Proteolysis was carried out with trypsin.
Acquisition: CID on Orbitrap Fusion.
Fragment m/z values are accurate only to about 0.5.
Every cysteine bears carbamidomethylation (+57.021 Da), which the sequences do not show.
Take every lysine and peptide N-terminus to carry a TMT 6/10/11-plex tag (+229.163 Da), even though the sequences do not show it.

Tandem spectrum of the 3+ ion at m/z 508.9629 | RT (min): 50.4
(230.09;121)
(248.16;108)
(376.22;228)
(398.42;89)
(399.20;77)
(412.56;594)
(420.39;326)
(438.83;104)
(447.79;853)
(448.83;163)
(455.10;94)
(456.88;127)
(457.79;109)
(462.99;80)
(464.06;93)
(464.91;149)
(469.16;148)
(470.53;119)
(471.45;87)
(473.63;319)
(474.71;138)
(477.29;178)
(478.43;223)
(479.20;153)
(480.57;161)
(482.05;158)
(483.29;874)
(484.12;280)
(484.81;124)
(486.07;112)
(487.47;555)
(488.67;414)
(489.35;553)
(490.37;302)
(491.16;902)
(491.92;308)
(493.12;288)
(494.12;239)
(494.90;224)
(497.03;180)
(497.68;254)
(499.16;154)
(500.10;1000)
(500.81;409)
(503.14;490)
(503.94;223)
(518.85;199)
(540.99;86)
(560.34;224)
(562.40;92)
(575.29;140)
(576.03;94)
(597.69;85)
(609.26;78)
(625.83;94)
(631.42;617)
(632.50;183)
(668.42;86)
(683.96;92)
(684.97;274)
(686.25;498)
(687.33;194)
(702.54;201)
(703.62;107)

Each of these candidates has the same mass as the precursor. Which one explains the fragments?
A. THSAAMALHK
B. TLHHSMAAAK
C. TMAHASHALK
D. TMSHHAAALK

Candidate D. How many b and y ions does each candidate match? 4 for A, 7 for B, 8 for C and 14 for D.

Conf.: high, 99%
Fragment matches:
mz,ion
483.29,b7++
447.79,b6++
631.42,y4
412.56,b5++
489.35,y2
686.25,b4
503.14,p-H2O+++
420.39,y6++
376.22,y1
560.34,y3
518.85,b8++
687.33,b4 iso1
632.50,y4 iso1
575.29,b9++
597.69,y9++